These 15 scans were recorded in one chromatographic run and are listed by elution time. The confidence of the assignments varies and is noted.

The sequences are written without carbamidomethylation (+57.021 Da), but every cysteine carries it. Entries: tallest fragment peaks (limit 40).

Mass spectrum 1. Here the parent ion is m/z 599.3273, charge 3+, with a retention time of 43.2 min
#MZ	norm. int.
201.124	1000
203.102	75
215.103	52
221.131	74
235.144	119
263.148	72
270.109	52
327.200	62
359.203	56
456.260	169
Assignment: SLSISNLPERSPVGSPR
Estimated confidence: tentative, 50%
Not ruled out: AVGGRAAAAGRGGGLQSPSR [speculative, 5%]
Fragment ions under the best match: 359.203 [y3+] | 201.124 [b2+]

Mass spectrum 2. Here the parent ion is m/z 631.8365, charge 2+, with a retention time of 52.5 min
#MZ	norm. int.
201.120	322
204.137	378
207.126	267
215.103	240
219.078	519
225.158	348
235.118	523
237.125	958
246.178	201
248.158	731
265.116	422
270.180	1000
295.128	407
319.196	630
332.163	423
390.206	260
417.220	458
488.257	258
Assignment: VGLM(+15.99)AIVDEATK
Estimated confidence: good, 90%
PTMs: oxidation on M4
Calculated mass: 1261.6588 Da
Bond coverage: 5 of 11
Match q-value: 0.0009
Fragment ions: 248.158 [y2+] | 319.196 [y3+] | 270.180 [b3+] | 417.220 [b4+] | 488.257 [b5+] | 332.163 [int(LM(+15.99)A)]

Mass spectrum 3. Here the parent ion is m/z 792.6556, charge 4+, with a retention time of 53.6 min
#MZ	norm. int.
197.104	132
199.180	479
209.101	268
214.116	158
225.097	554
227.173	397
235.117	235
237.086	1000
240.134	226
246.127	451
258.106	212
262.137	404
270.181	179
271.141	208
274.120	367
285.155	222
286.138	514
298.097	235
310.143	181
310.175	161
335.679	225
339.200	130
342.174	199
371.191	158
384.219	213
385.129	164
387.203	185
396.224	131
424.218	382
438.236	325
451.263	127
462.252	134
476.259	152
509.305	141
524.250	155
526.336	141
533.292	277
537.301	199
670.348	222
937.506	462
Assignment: LLSHCLLVTLACHHPTEFTPAVHASLDK
Estimated confidence: good, 90%
PTMs: only the fixed ones
Calculated mass: 3166.6056 Da
Bond coverage: 7 of 27
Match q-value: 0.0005
Fragment ions: 262.137 [y2+] | 462.252 [y4+] | 533.292 [y5+] | 670.348 [y6+] | 335.679 [y6++] | 937.506 [y9+] | 227.173 [b2+] | 451.263 [b4+] | 199.180 [a2+] | 385.129 [int(SHC)] | 387.203 [int(CLL)] | 476.259 [int(PAVHA)]

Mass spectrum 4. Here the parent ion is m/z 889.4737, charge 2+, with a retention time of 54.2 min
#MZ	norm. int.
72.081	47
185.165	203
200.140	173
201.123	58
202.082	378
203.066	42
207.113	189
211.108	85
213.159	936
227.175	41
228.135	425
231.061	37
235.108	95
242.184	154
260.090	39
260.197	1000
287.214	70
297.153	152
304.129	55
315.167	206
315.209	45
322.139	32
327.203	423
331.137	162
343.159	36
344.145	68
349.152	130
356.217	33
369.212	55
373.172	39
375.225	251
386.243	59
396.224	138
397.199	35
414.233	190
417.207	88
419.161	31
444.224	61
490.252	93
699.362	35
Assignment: VLNSFSDGLKNIDDLK
Estimated confidence: good, 90%
PTMs: none
Calculated mass: 1776.9258 Da
Bond coverage: 6 of 15
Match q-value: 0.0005
Fragment ions: 260.197 [y2+] | 375.225 [y3+] | 490.252 [y4+] | 213.159 [b2+] | 327.203 [b3+] | 414.233 [b4+] | 242.184 [y2-H2O+] | 699.362 [y6-H2O+] | 396.224 [b4-H2O+] | 185.165 [a2+] | 386.243 [a4+] | 200.140 [int(LN-CO)] | 202.082 [int(NS)] | 203.066 [int(SD)] | 207.113 [int(SF-CO)] | 228.135 [int(LN)] | 231.061 [int(DD)] | 235.108 [int(SF)] | 260.090 [int(SDG)] | 297.153 [int(LNS-H2O)] | 304.129 [int(SFS-H2O)] | 315.167 [int(LNS)] | 322.139 [int(SFS)] | 343.159 [int(NID)] | 344.145 [int(IDD)] | 349.152 [int(NSF)] | 373.172 [int(SDGL)] | 72.081 [imm. V]

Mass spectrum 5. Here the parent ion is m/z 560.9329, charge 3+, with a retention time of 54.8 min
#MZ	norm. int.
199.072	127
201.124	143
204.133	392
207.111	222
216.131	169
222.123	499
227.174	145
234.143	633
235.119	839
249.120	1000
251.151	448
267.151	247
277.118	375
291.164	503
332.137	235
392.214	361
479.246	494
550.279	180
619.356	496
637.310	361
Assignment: HPDLASFFESASTGSK
Estimated confidence: good, 90%
PTMs: none
Calculated mass: 1679.7791 Da
Bond coverage: 7 of 15
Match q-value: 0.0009
Fragment ions: 234.143 [y2+] | 291.164 [y3+] | 392.214 [y4+] | 479.246 [y5+] | 550.279 [y6+] | 637.310 [y7+] | 235.119 [b2+] | 216.131 [y2-H2O+] | 332.137 [b3-H2O+] | 249.120 [int(FE-CO)] | 277.118 [int(FE)]

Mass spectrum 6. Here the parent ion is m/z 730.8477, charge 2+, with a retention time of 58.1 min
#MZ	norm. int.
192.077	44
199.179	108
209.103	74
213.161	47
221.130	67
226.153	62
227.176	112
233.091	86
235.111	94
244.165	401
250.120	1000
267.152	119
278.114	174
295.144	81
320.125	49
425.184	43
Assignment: NYFSCSPFTIPK
Estimated confidence: good, 90%
PTMs: only the fixed ones
Calculated mass: 1459.6806 Da
Bond coverage: 3 of 11
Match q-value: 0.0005
Fragment ions: 244.165 [y2+] | 278.114 [b2+] | 425.184 [b3+] | 226.153 [y2-H2O+] | 250.120 [a2+]

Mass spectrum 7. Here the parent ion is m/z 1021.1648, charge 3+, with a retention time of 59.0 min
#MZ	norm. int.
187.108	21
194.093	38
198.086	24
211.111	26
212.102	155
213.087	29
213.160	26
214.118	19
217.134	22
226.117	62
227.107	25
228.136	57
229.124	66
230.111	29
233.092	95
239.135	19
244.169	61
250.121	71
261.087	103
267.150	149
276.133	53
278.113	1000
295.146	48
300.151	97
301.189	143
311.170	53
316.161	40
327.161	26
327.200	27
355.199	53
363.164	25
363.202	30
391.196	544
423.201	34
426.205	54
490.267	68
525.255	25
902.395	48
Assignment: YNIVPEKEESPFALDVQTVPQTCDGPK
Estimated confidence: tentative, 60%
Fragment ions: 244.169 [y2+] | 301.189 [y3+] | 902.395 [y8+] | 278.113 [b2+] | 391.196 [b3+] | 490.267 [b4+] | 261.087 [b2-NH3+] | 250.121 [a2+] | 363.202 [a3+] | 212.102 [int(QT-H2O)] | 213.160 [int(IV)] | 226.117 [int(PQ)] | 228.136 [int(NI)] | 230.111 [int(QT)] | 355.199 [int(PEK)]

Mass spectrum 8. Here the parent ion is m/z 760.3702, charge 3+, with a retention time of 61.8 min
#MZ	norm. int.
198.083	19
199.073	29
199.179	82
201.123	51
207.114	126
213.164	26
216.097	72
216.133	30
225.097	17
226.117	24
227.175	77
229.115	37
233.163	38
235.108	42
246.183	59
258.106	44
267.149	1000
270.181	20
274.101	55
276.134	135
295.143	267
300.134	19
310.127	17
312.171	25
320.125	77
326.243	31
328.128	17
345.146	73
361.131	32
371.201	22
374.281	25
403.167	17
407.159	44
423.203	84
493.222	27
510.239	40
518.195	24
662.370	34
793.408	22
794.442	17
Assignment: FFQSFGDLSSADAIMSNSKVK
Estimated confidence: good, 90%
PTMs: none
Calculated mass: 2278.0940 Da
Bond coverage: 6 of 20
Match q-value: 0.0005
Fragment ions: 246.183 [y2+] | 374.281 [y3+] | 662.370 [y6+] | 295.143 [b2+] | 423.203 [b3+] | 510.239 [b4+] | 267.149 [a2+] | 201.123 [int(LS)] | 207.114 [int(SF-CO)] | 216.133 [int(SK)] | 235.108 [int(SF)] | 276.134 [int(FQ)] | 320.125 [int(FGD)] | 407.159 [int(SFGD)]

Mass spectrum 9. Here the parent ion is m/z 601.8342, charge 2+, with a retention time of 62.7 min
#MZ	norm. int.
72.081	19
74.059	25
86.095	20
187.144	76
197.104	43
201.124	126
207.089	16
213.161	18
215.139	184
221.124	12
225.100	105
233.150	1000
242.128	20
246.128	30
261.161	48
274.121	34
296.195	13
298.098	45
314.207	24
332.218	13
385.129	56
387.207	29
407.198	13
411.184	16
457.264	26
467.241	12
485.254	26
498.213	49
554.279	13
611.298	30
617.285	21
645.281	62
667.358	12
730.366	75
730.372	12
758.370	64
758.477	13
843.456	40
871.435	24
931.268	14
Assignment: LLEEDGTVITL
Estimated confidence: fair, 75%
Not ruled out: LLEEDGTIVTL [speculative, 15%]
Fragment ions under the best match: 233.150 [y2+] | 485.254 [b4+] | 758.370 [b7+] | 215.139 [y2-H2O+] | 467.241 [b4-H2O+] | 457.264 [a4+] | 730.366 [a7+] | 201.124 [int(TV)] | 213.161 [int(VI)] | 296.195 [int(TVI-H2O)] | 314.207 [int(TVI)] | 72.081 [imm. V] | 74.059 [imm. T] | 86.095 [imm. L/I]

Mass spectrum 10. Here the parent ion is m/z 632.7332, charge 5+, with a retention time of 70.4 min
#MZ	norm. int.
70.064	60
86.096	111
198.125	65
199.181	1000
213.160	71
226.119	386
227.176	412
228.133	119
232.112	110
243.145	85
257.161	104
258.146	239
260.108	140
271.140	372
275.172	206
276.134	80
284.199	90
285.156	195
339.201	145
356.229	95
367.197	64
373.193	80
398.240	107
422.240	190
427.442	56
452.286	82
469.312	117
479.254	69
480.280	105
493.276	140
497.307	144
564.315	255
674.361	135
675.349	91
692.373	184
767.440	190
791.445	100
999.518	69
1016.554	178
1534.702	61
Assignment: LLGNVLVCVLAHHFGHDFNPQVQAAFQK
Estimated confidence: good, 90%
PTMs: only the fixed ones
Calculated mass: 3158.6236 Da
Bond coverage: 11 of 27
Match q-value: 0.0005
Fragment ions: 275.172 [y2+] | 422.240 [y3+] | 493.276 [y4+] | 564.315 [y5+] | 692.373 [y6+] | 791.445 [y7+] | 1016.554 [y9+] | 227.176 [b2+] | 284.199 [b3+] | 398.240 [b4+] | 497.307 [b5+] | 257.161 [y2-H2O+] | 258.146 [y2-NH3+] | 675.349 [y6-NH3+] | 999.518 [y9-NH3+] | 480.280 [b5-NH3+] | 199.181 [a2+] | 469.312 [a5+] | 198.125 [int(PQ-CO)] | 213.160 [int(VL)] | 226.119 [int(PQ)] | 228.133 [int(QV)] | 232.112 [int(VC-CO)] | 260.108 [int(VC)] | 271.140 [int(GNV)] | 276.134 [int(FQ)] | 285.156 [int(LGN)] | 373.193 [int(LVC)] | 70.064 [imm. P] | 86.096 [imm. L/I]

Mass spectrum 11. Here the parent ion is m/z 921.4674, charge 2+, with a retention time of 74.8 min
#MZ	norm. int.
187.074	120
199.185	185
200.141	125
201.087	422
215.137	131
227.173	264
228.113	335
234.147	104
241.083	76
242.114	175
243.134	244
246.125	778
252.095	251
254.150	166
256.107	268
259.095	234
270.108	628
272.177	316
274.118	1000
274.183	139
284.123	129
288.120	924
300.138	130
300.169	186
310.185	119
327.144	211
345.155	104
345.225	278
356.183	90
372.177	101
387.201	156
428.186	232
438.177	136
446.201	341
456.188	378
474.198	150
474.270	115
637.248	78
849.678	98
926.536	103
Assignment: EASWLEEAPLLEEAVR
Estimated confidence: good, 90%
PTMs: none
Calculated mass: 1840.9207 Da
Bond coverage: 7 of 15
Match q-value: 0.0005
Fragment ions: 274.183 [y2+] | 345.225 [y3+] | 474.270 [y4+] | 926.536 [y8+] | 201.087 [b2+] | 288.120 [b3+] | 474.198 [b4+] | 270.108 [b3-H2O+] | 456.188 [b4-H2O+] | 446.201 [a4+] | 327.144 [int(ASW-H2O)] | 345.155 [int(ASW)] | 372.177 [int(LEE)] | 387.201 [int(SWL)]

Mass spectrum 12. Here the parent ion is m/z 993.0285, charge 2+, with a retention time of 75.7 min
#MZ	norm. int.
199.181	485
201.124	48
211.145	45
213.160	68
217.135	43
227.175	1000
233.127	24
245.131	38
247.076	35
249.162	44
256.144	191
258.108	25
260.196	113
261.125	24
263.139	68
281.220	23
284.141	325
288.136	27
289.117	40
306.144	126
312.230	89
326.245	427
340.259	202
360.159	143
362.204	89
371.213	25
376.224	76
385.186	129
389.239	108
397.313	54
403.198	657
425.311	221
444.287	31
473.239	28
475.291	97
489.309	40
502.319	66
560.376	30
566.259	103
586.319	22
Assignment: ILLMDLNEEDPTVLELK
Estimated confidence: good, 90%
PTMs: none
Calculated mass: 1984.0438 Da
Bond coverage: 6 of 16
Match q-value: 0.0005
Fragment ions: 260.196 [y2+] | 389.239 [y3+] | 502.319 [y4+] | 227.175 [b2+] | 340.259 [b3+] | 586.319 [b5+] | 199.181 [a2+] | 360.159 [int(LMD)] | 473.239 [int(LLMD)]

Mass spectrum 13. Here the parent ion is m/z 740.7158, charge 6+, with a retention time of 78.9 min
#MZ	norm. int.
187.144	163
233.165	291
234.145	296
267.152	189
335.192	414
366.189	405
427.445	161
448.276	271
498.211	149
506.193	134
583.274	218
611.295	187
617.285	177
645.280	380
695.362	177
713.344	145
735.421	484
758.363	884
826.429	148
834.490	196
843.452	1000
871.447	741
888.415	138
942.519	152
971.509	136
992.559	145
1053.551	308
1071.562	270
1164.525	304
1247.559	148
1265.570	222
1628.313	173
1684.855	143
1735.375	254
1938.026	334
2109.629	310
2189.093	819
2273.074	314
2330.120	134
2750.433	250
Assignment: FLSHCLLVTLACHHPAEFTPAVHASLDKFFSAVSTVLTSK
Estimated confidence: good, 90%
PTMs: only the fixed ones
Calculated mass: 4438.2606 Da
Bond coverage: 14 of 39
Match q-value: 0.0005
Fragment ions: 234.145 [y2+] | 335.192 [y3+] | 448.276 [y4+] | 735.421 [y7+] | 834.490 [y8+] | 992.559 [y10+] | 1938.026 [y18+] | 2750.433 [y26+] | 1628.313 [y30++] | 1684.855 [y31++] | 1735.375 [y32++] | 645.280 [b5+] | 758.363 [b6+] | 871.447 [b7+] | 1071.562 [b9+] | 1053.551 [b9-H2O+] | 233.165 [a2+] | 617.285 [a5+] | 843.452 [a7+] | 498.211 [int(LSHC)] | 506.193 [int(ACHH)]

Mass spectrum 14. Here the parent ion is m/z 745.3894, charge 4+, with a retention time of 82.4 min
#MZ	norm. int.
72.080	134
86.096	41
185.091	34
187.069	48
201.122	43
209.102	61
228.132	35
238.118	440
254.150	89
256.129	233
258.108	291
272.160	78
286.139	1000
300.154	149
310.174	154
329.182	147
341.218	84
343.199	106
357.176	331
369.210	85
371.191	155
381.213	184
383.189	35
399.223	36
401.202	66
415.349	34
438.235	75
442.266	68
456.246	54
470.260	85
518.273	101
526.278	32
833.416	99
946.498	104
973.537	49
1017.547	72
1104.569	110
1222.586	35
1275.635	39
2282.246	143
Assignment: VADALTTAVAHLDDLPSALSALSDLHAYK
Estimated confidence: good, 90%
PTMs: none
Calculated mass: 2977.5397 Da
Bond coverage: 9 of 28
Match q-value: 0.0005
Fragment ions: 310.174 [y2+] | 381.213 [y3+] | 518.273 [y4+] | 833.416 [y7+] | 946.498 [y8+] | 1104.569 [y10+] | 286.139 [b3+] | 357.176 [b4+] | 470.260 [b5+] | 329.182 [a4+] | 442.266 [a5+] | 185.091 [int(PS)] | 201.122 [int(LS)] | 209.102 [int(AH)] | 238.118 [int(PSA-H2O)] | 254.150 [int(TAV-H2O)] | 256.129 [int(PSA)] | 258.108 [int(ADA)] | 272.160 [int(TAV)] | 300.154 [int(DAL)] | 343.199 [int(TAVA)] | 369.210 [int(LPSA)] | 371.191 [int(ADAL)] | 401.202 [int(DALT)] | 456.246 [int(PSALS)] | 72.080 [imm. V] | 86.096 [imm. L/I]

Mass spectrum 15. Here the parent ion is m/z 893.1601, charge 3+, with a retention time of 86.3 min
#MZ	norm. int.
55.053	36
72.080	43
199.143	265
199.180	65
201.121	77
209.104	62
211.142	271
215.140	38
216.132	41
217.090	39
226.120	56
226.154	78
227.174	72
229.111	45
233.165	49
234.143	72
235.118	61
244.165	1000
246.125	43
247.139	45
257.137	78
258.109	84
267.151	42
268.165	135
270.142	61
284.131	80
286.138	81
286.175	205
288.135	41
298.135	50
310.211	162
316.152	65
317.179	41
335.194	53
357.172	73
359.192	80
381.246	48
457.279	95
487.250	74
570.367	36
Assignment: VVSLDGNFHPLSELIPLVFIQDPK
Estimated confidence: tentative, 60%
Fragment ions: 244.165 [y2+] | 359.192 [y3+] | 487.250 [y4+] | 199.143 [b2+] | 286.175 [b3+] | 226.154 [y2-H2O+] | 268.165 [b3-H2O+] | 381.246 [b4-H2O+] | 199.180 [int(LI-CO)] | 201.121 [int(SL)] | 211.142 [int(PL)] | 227.174 [int(LI)] | 235.118 [int(HP)] | 286.138 [int(LDG)] | 310.211 [int(PLV)] | 457.279 [int(PLVF)] | 570.367 [int(PLVFI)] | 72.080 [imm. V]

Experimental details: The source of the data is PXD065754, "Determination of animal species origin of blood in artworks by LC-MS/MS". The sample: extract: tryptic peptide digest. Digestion enzyme: trypsin. MS/MS acquired on timsTOF HT.